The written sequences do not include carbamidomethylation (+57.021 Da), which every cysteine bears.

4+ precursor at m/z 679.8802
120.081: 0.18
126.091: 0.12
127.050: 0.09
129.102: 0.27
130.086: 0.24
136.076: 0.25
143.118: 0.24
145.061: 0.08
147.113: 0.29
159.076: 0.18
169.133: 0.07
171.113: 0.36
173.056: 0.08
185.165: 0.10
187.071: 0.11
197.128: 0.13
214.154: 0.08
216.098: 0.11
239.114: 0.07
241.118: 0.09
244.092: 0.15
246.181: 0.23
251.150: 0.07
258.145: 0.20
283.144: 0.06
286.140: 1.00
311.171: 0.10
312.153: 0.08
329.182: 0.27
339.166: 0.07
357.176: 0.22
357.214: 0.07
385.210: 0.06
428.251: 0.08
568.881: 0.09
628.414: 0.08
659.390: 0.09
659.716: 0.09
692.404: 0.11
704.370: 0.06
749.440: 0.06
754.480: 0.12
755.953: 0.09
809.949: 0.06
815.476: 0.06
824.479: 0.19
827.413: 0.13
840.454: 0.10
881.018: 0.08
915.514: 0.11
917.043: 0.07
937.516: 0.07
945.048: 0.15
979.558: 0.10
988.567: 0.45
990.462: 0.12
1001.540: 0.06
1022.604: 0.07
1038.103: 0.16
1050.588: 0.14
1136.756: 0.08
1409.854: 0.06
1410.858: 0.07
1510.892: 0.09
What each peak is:
y1: 147.11
y2: 246.18
y7: 754.48
y10: 1136.76
y10++: 568.88
y13: 1409.85
y14: 1510.89
y14++: 755.95
y15++: 824.48
y16++: 881.02
y18++: 945.05
y19++: 988.57
y20++: 1038.10
y20+++: 692.40
b2: 171.11
b3: 286.14
b4: 357.18
y1-H2O: 129.10
y1-NH3: 130.09
y15-H2O++: 815.48
y19-H2O++: 979.56
b4-H2O: 339.17
a2: 143.12
a3: 258.15
a4: 329.18
int. SG-H2O: 127.05
int. SG: 145.06
int. TG: 159.08
int. GD: 173.06
int. DA: 187.07
int. SGA: 216.10
int. HT: 239.11
int. GDA: 244.09
int. IH: 251.15
int. GLVS: 357.21
int. DGLV: 385.21
y13 isotope: 1410.86
Sequences that fit:
  LGDADGLVSGAIHTTGDLLRPGLQIVK, 99%
Modified residues: none; Molecular formula: C119H202N34O38; Calculated monoisotopic mass: 2715.4919 Da; Precursor mass error: -0.1 ppm; Backbone bonds with an ion: 14 of 26; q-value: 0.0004; Precursor neutral mass: 2715.492 Da

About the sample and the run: Sample details: organism: Clostridium kluyveri-dominated enrichment culture; material: cell pellet; medium: mineral medium. Enzymatic digestion was performed using trypsin. Setup: Q Exactive, HCD.